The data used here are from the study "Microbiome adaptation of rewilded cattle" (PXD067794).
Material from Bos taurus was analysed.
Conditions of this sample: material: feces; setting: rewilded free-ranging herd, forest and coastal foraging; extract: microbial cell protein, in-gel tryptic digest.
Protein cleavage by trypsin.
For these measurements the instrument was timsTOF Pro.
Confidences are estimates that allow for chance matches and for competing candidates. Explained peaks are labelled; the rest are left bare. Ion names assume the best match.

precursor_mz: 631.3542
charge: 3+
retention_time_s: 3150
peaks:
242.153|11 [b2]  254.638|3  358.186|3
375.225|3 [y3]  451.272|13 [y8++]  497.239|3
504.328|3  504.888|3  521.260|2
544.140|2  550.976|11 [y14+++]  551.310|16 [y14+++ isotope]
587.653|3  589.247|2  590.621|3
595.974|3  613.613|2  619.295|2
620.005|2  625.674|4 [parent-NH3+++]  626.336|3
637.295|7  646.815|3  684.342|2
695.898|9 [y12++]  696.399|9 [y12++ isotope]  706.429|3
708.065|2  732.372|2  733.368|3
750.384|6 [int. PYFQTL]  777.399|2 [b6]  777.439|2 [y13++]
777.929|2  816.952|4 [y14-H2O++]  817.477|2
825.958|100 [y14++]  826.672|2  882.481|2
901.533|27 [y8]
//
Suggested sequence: LQPYFQTLPVTTKLDK
Match probability: 90%
Also possible: none
Calculated mass: 1891.0455 Da | Precursor error: -2.5 ppm | Bond coverage: 6 of 15 | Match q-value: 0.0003 | Protein match: Bactericidal permeability-increasing protein (BPI, P17453) | Protein positions: 212-227 | Taxon: Bos taurus | Residues the ladder does not order: L1-Q2, F5-Q6, T7-L8, P9-K13, L14-K16